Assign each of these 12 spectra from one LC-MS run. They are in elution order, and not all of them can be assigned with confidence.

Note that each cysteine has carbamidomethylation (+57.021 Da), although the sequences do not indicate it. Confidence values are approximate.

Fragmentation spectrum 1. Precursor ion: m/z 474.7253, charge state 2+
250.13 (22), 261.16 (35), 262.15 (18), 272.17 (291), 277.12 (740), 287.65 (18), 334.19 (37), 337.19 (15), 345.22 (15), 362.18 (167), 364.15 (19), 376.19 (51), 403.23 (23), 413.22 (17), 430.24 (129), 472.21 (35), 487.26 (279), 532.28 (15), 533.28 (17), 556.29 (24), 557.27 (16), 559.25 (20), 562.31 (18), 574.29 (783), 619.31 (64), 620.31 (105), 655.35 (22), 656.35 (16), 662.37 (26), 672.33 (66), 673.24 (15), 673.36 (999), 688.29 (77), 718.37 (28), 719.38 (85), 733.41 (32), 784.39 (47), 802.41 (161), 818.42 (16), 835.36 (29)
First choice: not identified
Observed mass: 947.436 Da

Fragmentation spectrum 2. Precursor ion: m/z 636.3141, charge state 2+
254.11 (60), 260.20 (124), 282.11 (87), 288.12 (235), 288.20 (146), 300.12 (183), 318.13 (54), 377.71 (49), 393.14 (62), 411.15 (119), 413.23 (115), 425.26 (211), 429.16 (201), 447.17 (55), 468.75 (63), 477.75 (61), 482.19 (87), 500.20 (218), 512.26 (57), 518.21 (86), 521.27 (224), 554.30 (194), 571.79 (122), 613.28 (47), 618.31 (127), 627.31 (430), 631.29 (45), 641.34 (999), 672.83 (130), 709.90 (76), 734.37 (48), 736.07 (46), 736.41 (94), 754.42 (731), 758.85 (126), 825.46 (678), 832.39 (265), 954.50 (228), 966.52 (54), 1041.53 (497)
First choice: ETSEALSEHIR
Confidence: 99%
Runners-up: none in contention
Chemical formula: C52H86N16O21 | Calculated monoisotopic mass: 1270.6153 Da | Precursor mass error: -1.3 ppm | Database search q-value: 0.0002 | Source protein: Sigma 54 modulation protein (MXAN_0457, Q1DF46) | Observed mass: 1270.614 Da
Fragment matches: internal-SEA 288.12, y2 288.20, b3-H2O 300.12, b3 318.13, y6^2 377.71, y7^2 413.23, y3 425.26, b4-H2O 429.16, b4 447.17, y8-H2O^2 468.75, y8^2 477.75, b5-H2O 500.20, y9-H2O^2 512.26, b5 518.21, y9^2 521.27, y4 554.30, y10^2 571.79, b6-H2O 613.28, precursor-H2O^2 627.31, y5 641.34, y6-H2O 736.41, y6 754.42, y7 825.46, y8 954.50, y9 1041.53

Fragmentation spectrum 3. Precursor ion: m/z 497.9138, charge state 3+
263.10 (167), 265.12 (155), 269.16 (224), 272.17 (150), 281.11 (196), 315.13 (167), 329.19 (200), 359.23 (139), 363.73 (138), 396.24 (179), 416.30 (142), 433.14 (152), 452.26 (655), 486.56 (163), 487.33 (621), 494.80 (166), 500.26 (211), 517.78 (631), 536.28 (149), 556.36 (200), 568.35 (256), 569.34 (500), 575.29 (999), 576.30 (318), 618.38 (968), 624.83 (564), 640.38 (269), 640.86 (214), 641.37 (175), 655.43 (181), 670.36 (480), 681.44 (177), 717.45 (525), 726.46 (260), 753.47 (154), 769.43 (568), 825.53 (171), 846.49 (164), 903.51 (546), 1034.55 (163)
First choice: NEVDMGEVMALRK
Confidence: 99%
Runners-up: none in contention
Chemical formula: C61H106N18O21S2 | Calculated monoisotopic mass: 1490.7221 Da | Precursor mass error: -1.7 ppm | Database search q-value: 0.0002 | Source protein: Dihydrolipoyllysine-residue succinyltransferase component of 2-oxoglutarate dehydrogenase complex (sucB, Q1CZK2) | Observed mass: 1490.720 Da
Fragment matches: y6^2 359.23, y3 416.30, internal-DMGE 433.14, y8^2 452.26, y4 487.33, y9^2 517.78, y10^2 575.29, y5 618.38, y11^2 624.83, y6 717.45, y7 846.49, y8 903.51, y9 1034.55

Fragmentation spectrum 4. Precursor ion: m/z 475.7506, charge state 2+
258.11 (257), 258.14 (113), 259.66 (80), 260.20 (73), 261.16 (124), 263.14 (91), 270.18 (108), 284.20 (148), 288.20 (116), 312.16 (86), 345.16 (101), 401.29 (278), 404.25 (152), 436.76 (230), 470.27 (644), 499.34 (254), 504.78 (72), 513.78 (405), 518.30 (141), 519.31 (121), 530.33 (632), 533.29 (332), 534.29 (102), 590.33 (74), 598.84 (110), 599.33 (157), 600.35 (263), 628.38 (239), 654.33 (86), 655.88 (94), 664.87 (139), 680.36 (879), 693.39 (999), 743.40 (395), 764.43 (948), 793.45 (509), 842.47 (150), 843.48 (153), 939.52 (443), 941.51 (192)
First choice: DAAYELLR
Confidence: 99%
Runners-up: none in contention
Chemical formula: C42H67N11O14 | Calculated monoisotopic mass: 949.4869 Da | Precursor mass error: -0.3 ppm | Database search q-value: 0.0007 | Source protein: Calcineurin-like phosphoesterase domain-containing protein (MXAN_4186, Q1D4R2) | Observed mass: 949.487 Da
Fragment matches: b3 258.11, y2 288.20, y3 401.29, y4 530.33, y5 693.39, y6 764.43

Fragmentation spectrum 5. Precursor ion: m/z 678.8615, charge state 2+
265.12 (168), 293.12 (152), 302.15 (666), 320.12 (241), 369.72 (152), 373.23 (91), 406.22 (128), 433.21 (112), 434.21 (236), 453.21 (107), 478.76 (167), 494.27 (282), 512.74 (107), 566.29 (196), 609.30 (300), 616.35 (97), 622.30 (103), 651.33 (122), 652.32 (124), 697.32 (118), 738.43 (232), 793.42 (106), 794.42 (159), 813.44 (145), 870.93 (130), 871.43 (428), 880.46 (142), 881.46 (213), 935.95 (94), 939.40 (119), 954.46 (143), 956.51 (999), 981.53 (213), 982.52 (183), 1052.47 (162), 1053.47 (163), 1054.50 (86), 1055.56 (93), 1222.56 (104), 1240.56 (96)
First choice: MAVVPGNAELDLK
Confidence: 65%
Runners-up: none in contention
Observed mass: 1355.708 Da
Fragment matches: b3 302.15, y9^2 478.76, b7-H2O 651.33, b7-NH3 652.32, y9 956.51

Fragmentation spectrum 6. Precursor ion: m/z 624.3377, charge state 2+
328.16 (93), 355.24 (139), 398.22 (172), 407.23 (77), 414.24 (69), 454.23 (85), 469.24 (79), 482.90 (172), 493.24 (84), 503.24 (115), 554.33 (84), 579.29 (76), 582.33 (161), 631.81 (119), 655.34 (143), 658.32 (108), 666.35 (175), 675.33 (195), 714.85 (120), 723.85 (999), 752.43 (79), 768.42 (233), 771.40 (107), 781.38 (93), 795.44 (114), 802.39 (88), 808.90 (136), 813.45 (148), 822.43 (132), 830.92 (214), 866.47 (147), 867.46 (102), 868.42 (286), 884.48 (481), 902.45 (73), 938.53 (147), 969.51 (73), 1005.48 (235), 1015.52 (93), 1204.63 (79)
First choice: LIQAQSTAAMLT
Confidence: 85%
Runners-up: none in contention
Chemical formula: C53H94N14O18S | Calculated monoisotopic mass: 1246.6591 Da | Precursor mass error: +1.4 ppm | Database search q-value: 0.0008 | Source protein: Dihydrolipoyllysine-residue succinyltransferase component of 2-oxoglutarate dehydrogenase complex (sucB, Q1CZK2) | Observed mass: 1246.661 Da
Fragment matches: internal-QAQ 328.16, b3 355.24, b5 554.33, b8-H2O 795.44, b8 813.45, b9-H2O 866.47, b9-NH3 867.46, b9 884.48, b10 1015.52

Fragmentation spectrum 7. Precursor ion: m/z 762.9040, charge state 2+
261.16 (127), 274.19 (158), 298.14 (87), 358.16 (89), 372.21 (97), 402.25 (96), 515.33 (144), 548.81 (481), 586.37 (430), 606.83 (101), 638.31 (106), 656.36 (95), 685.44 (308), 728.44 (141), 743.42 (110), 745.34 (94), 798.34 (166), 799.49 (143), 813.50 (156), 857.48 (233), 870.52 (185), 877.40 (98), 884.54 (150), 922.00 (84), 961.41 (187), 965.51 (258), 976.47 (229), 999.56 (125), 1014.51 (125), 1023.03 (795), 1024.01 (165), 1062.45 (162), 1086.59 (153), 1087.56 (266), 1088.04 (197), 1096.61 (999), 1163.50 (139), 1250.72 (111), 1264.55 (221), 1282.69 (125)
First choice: ELGEPEAAAQLLQR
Confidence: 90%
Runners-up: none in contention
Chemical formula: C65H109N19O23 | Calculated monoisotopic mass: 1523.7944 Da | Precursor mass error: -0.6 ppm | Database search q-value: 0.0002 | Source protein: Tetratricopeptide repeat protein (MXAN_3218, Q1D7F6) | Observed mass: 1523.793 Da
Fragment matches: internal-PEA 298.14, y10^2 548.81, y6 728.44, y7 799.49, y8 870.52, y9 999.56, y10 1096.61, y12 1282.69

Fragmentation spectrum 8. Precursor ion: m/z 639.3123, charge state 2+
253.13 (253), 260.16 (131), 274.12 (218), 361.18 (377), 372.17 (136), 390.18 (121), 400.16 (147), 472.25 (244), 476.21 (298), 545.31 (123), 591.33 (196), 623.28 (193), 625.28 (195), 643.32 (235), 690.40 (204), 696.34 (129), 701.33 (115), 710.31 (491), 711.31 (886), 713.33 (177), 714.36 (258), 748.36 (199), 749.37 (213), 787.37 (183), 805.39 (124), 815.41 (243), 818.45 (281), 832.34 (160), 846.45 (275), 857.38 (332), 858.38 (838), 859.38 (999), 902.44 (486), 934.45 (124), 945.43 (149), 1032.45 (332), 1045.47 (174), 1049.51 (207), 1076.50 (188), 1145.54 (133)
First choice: DLFSTAYQVHP
Confidence: 99%
Runners-up: none in contention
Chemical formula: C59H84N14O18 | Calculated monoisotopic mass: 1276.6088 Da | Precursor mass error: +1.0 ppm | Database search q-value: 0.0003 | Source protein: Peptidase, M16 (Pitrilysin) family (MXAN_1141, Q1DD72) | Observed mass: 1276.610 Da
Fragment matches: y2 253.13, y5 643.32, y6 714.36, y7 815.41, y8 902.44, y9 1049.51

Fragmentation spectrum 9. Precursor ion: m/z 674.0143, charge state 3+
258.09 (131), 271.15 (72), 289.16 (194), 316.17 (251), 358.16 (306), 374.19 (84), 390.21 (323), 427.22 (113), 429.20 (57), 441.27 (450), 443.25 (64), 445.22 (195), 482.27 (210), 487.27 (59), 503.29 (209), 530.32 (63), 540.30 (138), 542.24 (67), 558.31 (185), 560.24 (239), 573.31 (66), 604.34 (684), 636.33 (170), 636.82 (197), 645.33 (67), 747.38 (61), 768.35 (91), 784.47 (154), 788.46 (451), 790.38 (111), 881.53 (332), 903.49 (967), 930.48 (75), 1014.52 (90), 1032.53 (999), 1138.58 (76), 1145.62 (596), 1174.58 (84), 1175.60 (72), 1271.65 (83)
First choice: GPLQEQDIPCPPQLASLR picked at isotope +1
Confidence: 60%
Runners-up: none in contention
Observed mass: 2019.021 Da (M+1 peak)
Fragment matches: y8^2 441.27, b7 768.35, y7 784.47, y8 881.53

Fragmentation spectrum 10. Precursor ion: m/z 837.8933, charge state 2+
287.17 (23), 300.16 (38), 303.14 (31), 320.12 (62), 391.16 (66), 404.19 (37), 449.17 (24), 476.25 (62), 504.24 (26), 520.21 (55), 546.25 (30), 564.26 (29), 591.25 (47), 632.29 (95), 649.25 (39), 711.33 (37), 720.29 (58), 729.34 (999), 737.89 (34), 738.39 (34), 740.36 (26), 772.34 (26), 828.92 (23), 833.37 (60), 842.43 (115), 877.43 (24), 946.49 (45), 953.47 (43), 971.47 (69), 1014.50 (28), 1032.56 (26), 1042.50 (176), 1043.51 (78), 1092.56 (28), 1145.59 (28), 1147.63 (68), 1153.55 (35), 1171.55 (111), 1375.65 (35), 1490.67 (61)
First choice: AIDGFEAELPPMTHF
Confidence: 99%
Runners-up: none in contention
Chemical formula: C77H111N17O23S | Calculated monoisotopic mass: 1673.7759 Da | Precursor mass error: -2.3 ppm | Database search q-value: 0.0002 | Source protein: Corrinoid adenosyltransferase (MXAN_5941, Q1CZU5) | Observed mass: 1673.772 Da
Fragment matches: b3 300.16, y2 303.14, internal-DGF 320.12, y3 404.19, internal-DGFE 449.17, a5 476.25, b5 504.24, internal-PPMTH 564.26, y5 632.29, y6-H2O 711.33, y6 729.34, b8 833.37, y7 842.43, y8-H2O 953.47, y8 971.47, y9 1042.50, b10 1043.51, y10-H2O 1153.55, y10 1171.55, y12 1375.65, y13 1490.67

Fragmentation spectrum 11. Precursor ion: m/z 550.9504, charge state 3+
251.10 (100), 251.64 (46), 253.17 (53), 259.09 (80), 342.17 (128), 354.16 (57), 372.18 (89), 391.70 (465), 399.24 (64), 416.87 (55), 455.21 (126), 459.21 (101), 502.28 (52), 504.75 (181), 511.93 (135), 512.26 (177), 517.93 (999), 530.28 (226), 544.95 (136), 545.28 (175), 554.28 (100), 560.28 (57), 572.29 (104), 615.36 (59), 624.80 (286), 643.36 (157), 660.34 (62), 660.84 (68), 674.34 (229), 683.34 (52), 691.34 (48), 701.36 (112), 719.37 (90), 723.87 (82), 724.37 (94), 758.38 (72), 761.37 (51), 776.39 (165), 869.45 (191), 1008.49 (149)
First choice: LREMIPEVLEVVSV with a calcium ion in place of two protons (+37.947 Da); the site is not settled
Confidence: 90%
Runners-up: none in contention
Source protein: NifU family protein (MXAN_6021, Q1CZL7) | Observed mass: 1649.829 Da
Fragment matches: b2-NH3 253.17, b3 399.24, b4-H2O 512.26, b4 530.28, precursor-H2O^3 544.95, precursor-NH3^3 545.28, a5 615.36, b10^2 624.80, b5 643.36, b11^2 674.34, b12^2 723.87, b12^2+i 724.37, b13-H2O^2 758.38, b7 869.45, y9 1008.49

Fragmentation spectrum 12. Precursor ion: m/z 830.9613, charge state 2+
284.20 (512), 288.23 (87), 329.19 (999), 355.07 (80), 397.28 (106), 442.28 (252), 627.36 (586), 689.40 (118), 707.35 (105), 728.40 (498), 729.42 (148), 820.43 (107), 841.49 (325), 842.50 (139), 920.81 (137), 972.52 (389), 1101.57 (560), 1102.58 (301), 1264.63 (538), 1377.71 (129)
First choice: GILLYEMLTGQIPGR
Confidence: 99%
Runners-up: none in contention
Chemical formula: C75H125N19O21S | Calculated monoisotopic mass: 1659.9018 Da | Precursor mass error: +3.8 ppm | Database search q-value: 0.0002 | Source protein: Serine-threonine protein kinase (MXAN_1088, Q1DDC5) | Observed mass: 1659.908 Da
Fragment matches: b3 284.20, y3 329.19, b4 397.28, y4 442.28, y6 627.36, b6 689.40, y7 728.40, b7 820.43, y8 841.49, y9 972.52, y10 1101.57, y11 1264.63, y12 1377.71

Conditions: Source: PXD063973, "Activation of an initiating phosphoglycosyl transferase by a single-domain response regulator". The sample was obtained from Myxococcus xanthus DK 1622. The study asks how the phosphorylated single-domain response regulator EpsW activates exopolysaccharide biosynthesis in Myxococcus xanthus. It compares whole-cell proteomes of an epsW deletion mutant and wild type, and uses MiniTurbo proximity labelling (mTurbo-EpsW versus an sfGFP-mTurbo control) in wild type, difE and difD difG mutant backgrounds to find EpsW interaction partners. Sample conditions: strain: DK1622 background; material: cells. Proteins were proteolysed with trypsin. Spectra were recorded on Orbitrap Exploris 480 using HCD fragmentation.